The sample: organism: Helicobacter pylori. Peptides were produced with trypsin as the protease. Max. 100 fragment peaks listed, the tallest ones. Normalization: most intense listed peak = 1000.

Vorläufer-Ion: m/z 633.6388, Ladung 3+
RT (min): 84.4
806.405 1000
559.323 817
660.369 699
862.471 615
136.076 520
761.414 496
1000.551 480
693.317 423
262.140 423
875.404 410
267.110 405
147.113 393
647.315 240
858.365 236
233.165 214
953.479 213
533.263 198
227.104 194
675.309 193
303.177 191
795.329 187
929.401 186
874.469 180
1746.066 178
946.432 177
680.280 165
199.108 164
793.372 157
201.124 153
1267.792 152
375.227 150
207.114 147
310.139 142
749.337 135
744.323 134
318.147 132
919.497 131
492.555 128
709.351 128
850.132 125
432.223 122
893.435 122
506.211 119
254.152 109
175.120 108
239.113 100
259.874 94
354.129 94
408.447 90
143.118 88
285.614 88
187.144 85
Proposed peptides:
  KDQAYSLFANNNTEQR, probability 99%
Modifications: none; Molecular formula: C80H123N25O29; Monoisotopic mass: 1897.8919 Da; Bond coverage: 9 of 15; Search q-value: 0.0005; Measured neutral mass: 1897.895 Da
Ions assigned: {"y1": 175.120, "y2": 303.177, "y3": 432.223, "y4": 533.263, "y5": 647.315, "y7": 875.404, "y8": 946.432, "b6": 693.317, "b7": 806.405, "b8": 953.479, "y6-NH3": 744.323, "y7-NH3": 858.365, "y8-NH3": 929.401, "b2-NH3": 227.104, "b6-H2O": 675.309, "imm(Y)": 136.076}
Probably mixed in: IGM[Oxidation]MGYGSPETTTGGNALK, 3+, precursor 634.30. Ions: y1 147.113, b3 318.147, b5 506.211, y6 559.323, y7 660.369, y8 761.414, y9 862.471